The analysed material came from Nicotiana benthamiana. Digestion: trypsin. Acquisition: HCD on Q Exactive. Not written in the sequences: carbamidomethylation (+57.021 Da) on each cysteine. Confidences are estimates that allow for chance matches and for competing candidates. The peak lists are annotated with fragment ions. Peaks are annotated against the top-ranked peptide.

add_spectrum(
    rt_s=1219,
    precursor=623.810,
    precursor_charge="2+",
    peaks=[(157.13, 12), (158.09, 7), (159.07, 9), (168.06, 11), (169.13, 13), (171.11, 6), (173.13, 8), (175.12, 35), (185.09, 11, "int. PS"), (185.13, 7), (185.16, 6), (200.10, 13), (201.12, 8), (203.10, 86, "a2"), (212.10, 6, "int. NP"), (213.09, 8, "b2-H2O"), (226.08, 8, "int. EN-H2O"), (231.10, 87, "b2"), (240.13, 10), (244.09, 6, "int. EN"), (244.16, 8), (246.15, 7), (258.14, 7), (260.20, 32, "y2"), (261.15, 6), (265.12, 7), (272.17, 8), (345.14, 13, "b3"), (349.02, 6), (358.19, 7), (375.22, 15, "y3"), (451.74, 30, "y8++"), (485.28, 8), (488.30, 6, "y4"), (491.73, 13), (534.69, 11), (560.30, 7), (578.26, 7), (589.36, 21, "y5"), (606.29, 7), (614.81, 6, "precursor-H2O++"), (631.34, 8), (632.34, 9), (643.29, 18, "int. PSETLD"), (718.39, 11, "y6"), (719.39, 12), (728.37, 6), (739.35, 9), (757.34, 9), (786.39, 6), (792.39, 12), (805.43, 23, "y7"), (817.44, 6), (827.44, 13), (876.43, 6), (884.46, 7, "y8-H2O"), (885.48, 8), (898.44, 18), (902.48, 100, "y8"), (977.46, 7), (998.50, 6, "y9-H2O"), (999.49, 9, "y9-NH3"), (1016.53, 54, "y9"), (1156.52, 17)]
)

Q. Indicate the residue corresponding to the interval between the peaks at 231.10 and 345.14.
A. The interval measures 114.04 and matches asparagine (N), residue mass 114.04.

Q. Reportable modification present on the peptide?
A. The answer is no.

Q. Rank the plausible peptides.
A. TENPSETLDLK
Assignment confidence: 99%
Other candidates: none in contention

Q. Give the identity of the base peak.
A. m/z 902.48 represents y8, namely the last 8 residues (PSETLDLK), charge 1+.

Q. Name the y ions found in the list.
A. y2, y3, y4, y5, y6, y7, y8 and y9.

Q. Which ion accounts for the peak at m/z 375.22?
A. You are looking at y3 at m/z 375.22, which corresponds to the last 3 residues (DLK), charge 1+.